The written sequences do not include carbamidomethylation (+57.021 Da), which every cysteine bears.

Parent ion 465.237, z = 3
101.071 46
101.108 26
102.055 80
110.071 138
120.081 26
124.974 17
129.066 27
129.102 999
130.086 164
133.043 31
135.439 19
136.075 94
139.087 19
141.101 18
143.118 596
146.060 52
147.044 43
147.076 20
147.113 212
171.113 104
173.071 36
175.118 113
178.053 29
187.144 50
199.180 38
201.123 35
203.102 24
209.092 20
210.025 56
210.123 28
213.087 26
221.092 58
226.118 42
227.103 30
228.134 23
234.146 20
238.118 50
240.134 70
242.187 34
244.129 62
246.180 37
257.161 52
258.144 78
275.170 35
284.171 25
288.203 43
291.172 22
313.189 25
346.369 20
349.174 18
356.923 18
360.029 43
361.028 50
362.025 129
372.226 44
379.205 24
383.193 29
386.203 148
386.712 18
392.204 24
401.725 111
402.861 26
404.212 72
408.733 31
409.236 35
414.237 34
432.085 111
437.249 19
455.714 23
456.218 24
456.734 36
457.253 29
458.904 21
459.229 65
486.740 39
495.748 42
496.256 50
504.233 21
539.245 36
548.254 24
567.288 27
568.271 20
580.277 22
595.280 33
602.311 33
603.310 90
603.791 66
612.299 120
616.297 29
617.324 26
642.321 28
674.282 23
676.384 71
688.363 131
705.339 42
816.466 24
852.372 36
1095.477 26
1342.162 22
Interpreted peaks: 147.113 is y1 +K | 275.170 is y2 +Q | 404.212 is y3 +E | 852.372 is y6 +TEW(+31.99) | 548.254 is y8²⁺ +DK | 612.299 is y9²⁺ +K | 171.113 is b2 +GL | 414.237 is b4 +KD | 386.712 is b7²⁺ +KTE | 495.748 is b8²⁺ +W(+31.99) | 129.102 is y1-H2O | 130.086 is y1-NH3 | 257.161 is y2-H2O | 258.144 is y2-NH3 | 386.203 is y3-H2O | 539.245 is y8-H2O²⁺ | 603.791 is y9-NH3²⁺ | 141.101 is b3-H2O²⁺ | 313.189 is b6-H2O²⁺ | 486.740 is b8-H2O²⁺ | 143.118 is a2 | 459.229 is precursor-H2O³⁺ | 372.226 is int. KDK | 101.071 is Imm-Q | 101.108 is Imm-K | 102.055 is Imm-E
Interpretation: GLKDKTEW(+31.99)EQK (confidence 0.90)
PTMs: dioxidation on W8
Theoretical neutral mass: 1392.6885 Da
Intensity explained: 51%
Backbone bonds with an ion: 8 of 10
Source protein: High mobility group protein Z (HmgZ, Q06943)
Taxon: Drosophila melanogaster
Order taken from the database: G1-L2, T6-E7

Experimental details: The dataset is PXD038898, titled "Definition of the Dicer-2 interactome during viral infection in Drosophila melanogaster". The analysed material came from Drosophila melanogaster. Sample details: material: whole adult flies; extract: anti-GFP immunoprecipitate. The proteins were cleaved with trypsin. The instrument in this experiment was Q Exactive.